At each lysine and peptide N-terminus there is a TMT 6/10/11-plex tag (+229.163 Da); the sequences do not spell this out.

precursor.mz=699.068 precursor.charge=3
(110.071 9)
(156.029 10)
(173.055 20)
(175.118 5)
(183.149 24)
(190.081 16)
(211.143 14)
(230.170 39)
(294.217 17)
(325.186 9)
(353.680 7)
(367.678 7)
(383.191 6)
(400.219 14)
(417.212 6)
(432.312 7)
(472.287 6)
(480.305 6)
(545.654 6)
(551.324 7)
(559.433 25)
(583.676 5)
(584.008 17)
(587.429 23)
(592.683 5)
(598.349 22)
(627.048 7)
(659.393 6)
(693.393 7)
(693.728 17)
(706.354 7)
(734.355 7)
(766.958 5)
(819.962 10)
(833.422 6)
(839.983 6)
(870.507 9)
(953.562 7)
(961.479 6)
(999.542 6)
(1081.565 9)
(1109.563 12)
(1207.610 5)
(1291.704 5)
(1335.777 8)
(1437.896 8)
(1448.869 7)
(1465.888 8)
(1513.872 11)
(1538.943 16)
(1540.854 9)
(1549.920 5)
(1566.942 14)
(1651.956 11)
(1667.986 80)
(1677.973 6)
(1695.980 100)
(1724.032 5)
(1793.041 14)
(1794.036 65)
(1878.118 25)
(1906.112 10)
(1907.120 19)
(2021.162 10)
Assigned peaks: 190.081 y_2+, 400.219 y_4+, 587.429 b_1+, 294.217 b_1++, 1465.888 b_10+, 1566.942 b_11+, 1695.980 b_12+, 1793.041 b_13+, 1906.112 b_14+, 953.562 b_14++, 173.055 y_2-NH3+, 383.191 y_4-NH3+, 1335.777 b_9-NH3+, 1448.869 b_10-NH3+, 1549.920 b_11-NH3+, 1677.973 b_12-H2O+, 839.983 b_12-NH3++, 559.433 a_1+, 1437.896 a_10+, 1538.943 a_11+, 1667.986 a_12+, 1878.118 a_14+, 693.393 precursor-NH3+++, 325.186 internal PLN, 230.170 whole tag, 693.728 precursor-NH3+++ iso1, 1907.120 b_14+ iso1
Candidate sequences:
1. KPEATRPGGLTEPLNG (confidence 0.90)
Elemental formula: C86[13C]8H157N23[15N]2O28
Calculated mass: 2094.1839 Da
Share of listed intensity explained: 58%
Bonds covered: 6 of 15
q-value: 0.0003
Precursor neutral mass: 2094.182 Da
Residues the ladder does not order: P2-L10, N15-G16

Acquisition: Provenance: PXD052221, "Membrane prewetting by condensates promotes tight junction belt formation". Origin (species): Canis lupus familiaris. Recorded for this sample: strain: MDCK-II. Cleaved with trypsin. The measurements were made on Orbitrap Fusion Lumos.